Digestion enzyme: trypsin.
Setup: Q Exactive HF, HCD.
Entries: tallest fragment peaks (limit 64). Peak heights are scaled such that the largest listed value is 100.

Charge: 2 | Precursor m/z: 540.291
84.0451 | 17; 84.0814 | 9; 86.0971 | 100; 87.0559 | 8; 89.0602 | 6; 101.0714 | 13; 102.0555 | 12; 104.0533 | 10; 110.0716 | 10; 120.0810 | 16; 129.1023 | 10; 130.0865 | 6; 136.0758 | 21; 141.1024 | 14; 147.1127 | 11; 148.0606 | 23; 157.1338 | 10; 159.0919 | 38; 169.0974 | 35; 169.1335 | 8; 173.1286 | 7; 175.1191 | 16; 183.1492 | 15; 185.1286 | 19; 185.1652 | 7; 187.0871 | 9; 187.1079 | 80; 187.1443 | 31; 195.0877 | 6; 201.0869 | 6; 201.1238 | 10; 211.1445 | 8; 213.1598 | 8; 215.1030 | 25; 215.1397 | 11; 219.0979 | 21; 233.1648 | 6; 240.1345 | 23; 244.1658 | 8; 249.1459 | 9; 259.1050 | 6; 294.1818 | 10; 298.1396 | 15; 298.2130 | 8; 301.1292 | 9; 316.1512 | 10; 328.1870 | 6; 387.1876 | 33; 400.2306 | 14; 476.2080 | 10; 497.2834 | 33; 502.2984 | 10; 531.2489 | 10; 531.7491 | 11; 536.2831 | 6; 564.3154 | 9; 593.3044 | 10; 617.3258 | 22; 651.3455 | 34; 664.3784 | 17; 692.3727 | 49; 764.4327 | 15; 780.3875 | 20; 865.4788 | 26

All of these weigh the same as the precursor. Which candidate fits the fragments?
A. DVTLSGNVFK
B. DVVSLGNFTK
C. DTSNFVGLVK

A fits best. How many b and y ions match? 8 for A, 3 for B and 1 for C.

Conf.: firm
Interpreted peaks: 84.0814 is imm K-NH3; 86.0971 is imm L/I; 87.0559 is imm N; 120.0810 is imm F; 129.1023 is y(1)-H2O; 130.0865 is y(1)-NH3; 147.1127 is y(1); 187.1079 is a(2); 215.1030 is b(2); 259.1050 is SGN internal; 294.1818 is y(2); 298.1396 is b(3)-H2O; 316.1512 is b(3); 564.3154 is y(5); 651.3455 is y(6); 764.4327 is y(7); 865.4788 is y(8)
Apparently also in the isolation window: HGLLDGVPAAE (2+), giving 148.0606 is y(1); 195.0877 is b(2); 219.0979 is y(2); 387.1876 is y(4); 536.2831 is b(5); 593.3044 is b(6); 692.3727 is b(7)